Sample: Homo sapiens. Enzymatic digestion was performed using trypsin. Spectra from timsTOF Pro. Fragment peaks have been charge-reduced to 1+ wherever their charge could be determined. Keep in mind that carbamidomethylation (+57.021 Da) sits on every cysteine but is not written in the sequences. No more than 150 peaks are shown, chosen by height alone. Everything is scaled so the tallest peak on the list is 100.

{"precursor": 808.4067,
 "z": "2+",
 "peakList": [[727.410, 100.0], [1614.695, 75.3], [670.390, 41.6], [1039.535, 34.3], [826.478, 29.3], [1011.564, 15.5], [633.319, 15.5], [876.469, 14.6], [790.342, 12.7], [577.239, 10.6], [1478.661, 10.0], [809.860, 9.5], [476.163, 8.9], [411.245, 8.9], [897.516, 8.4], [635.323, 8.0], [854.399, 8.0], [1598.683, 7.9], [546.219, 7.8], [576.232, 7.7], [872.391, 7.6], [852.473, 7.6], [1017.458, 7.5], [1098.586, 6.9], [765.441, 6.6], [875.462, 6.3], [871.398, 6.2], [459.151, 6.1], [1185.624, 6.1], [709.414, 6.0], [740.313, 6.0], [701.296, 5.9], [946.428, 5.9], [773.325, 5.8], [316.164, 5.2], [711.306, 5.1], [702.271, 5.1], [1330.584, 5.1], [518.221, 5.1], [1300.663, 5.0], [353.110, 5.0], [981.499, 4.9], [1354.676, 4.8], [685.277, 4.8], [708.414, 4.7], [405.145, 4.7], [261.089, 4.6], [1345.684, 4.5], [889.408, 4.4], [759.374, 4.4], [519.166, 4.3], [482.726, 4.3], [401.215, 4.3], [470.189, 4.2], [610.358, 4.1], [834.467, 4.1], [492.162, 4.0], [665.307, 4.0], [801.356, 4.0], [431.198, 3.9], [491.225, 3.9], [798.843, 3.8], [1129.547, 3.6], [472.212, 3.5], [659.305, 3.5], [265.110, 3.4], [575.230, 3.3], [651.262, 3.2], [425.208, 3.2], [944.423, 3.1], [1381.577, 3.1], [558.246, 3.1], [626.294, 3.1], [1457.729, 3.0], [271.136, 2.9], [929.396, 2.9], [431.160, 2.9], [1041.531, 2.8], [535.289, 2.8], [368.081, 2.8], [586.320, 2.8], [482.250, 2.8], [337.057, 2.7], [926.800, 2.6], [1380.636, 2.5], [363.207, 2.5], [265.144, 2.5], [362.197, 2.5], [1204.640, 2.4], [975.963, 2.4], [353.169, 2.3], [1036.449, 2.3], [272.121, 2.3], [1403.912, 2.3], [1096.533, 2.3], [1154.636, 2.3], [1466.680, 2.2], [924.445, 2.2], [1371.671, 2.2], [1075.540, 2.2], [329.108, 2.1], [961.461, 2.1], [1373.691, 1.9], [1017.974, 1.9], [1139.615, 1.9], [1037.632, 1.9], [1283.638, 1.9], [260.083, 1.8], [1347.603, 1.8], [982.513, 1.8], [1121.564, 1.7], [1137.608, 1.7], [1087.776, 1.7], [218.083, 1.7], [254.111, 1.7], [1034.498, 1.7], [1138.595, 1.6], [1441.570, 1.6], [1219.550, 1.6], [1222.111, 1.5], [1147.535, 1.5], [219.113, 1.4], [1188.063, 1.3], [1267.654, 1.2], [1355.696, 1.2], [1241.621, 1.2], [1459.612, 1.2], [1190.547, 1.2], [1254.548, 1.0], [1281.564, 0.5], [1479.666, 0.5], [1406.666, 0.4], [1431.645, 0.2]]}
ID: MLADSSNAVGPPTTVR, 0.99
Molecular formula: C67H114N20O24S; Calculated mass: 1614.8036 Da; Intensity explained: 36%; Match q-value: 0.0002; From protein: Extracellular sulfatase Sulf-1 (SULF1, Q8IWU6); Protein's organism: Homo sapiens
What each peak is:
- 670.390: y6
- 727.410: y7 +G
- 826.478: y8 +V
- 897.516: y9 +A
- 1011.564: y10 +N
- 1098.586: y11 +S
- 1185.624: y12 +S
- 1300.663: y13 +D
- 1371.671: y14 +A
- 316.164: b3 +MLA
- 431.198: b4 +D
- 518.221: b5 +S
- 790.342: b8 +SNA
- 889.408: b9 +V
- 946.428: b10 +G
- 1283.638: y13-NH3
- 1354.676: y14-NH3
- 701.296: b7-H2O
- 702.271: b7-NH3
- 773.325: b8-NH3
- 871.398: b9-H2O
- 872.391: b9-NH3
- 929.396: b10-NH3